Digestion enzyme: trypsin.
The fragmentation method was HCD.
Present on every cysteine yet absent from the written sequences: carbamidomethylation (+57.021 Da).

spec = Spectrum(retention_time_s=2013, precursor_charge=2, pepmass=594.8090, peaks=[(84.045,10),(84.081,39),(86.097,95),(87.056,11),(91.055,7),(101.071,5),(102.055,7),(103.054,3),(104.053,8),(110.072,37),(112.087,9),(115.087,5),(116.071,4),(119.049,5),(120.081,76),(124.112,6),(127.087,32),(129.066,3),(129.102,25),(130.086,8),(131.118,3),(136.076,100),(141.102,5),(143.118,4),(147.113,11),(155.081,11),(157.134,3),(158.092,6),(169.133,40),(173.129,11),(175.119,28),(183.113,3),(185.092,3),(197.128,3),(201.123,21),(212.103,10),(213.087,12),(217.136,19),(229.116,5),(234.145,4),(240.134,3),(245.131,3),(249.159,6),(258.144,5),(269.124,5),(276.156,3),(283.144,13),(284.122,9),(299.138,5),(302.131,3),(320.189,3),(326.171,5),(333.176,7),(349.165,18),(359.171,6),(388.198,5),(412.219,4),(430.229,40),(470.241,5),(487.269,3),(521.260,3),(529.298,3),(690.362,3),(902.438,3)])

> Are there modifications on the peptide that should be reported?
Nope.

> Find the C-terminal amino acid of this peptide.
K, lysine.

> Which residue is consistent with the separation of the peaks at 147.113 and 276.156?
The gap equals 129.043 and corresponds to glutamate (E), which has a residue mass of 129.043.

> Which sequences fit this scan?
IMGPNFVPGEK (prob. 99%)

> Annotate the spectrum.
84.045 -> immonium E-H2O | 84.081 -> immonium K-NH3 | 86.097 -> immonium L/I | 87.056 -> immonium N | 102.055 -> immonium E | 104.053 -> immonium M | 120.081 -> immonium F | 129.102 -> y1-H2O | 130.086 -> y1-NH3 | 147.113 -> y1 | 217.136 -> a2 | 245.131 -> b2 | 258.144 -> y2-H2O | 269.124 -> internal GPN | 276.156 -> y2 | 284.122 -> internal PGE | 333.176 -> y3 | 359.171 -> internal PNF | 412.219 -> y4-H2O | 430.229 -> y4 | 529.298 -> y5

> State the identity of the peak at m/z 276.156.
At m/z 276.156 the ion is y2, which denotes the last 2 residues (EK), charge 1+.

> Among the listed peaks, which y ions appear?
y1, y2, y3, y4 and y5.